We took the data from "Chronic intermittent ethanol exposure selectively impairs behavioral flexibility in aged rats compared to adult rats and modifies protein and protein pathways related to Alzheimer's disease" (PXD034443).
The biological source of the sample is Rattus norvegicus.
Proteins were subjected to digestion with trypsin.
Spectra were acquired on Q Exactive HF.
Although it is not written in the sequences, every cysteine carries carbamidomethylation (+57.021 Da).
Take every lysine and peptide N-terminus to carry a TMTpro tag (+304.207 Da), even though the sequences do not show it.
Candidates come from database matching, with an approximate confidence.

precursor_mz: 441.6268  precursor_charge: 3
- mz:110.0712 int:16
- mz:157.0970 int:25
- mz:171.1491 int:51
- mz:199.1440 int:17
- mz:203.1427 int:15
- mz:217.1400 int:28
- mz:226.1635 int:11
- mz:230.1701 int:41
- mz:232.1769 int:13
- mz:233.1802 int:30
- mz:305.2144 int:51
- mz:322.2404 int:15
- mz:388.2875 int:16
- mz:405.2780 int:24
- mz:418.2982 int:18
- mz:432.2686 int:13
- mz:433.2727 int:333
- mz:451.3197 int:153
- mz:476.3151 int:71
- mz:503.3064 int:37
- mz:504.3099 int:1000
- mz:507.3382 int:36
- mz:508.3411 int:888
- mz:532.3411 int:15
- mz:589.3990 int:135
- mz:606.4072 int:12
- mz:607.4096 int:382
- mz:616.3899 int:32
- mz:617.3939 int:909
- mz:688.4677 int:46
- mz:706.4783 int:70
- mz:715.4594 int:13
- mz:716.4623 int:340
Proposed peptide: QALVVGK, 0.90
Molecular formula: C48[13C]14H109N11[15N]4O15 | Calculated monoisotopic mass: 1321.8579 Da | Cleavages seen: 6 of 6 | Measured neutral mass: 1321.859 Da | Order not shown by the fragments: none
Ions assigned: 504.3099 b2, 617.3939 b3, 508.3411 y2, 607.4096 y3, 716.4623 b4, 433.2727 b1, 451.3197 y1, 589.3990 a3, 476.3151 a2, 706.4783 y4, 171.1491 internal-VV-CO, 305.2144 whole tag, 688.4677 y4-H2O, 157.0970 internal-VG, 405.2780 a1, 199.1440 internal-VV, 226.1635 y1++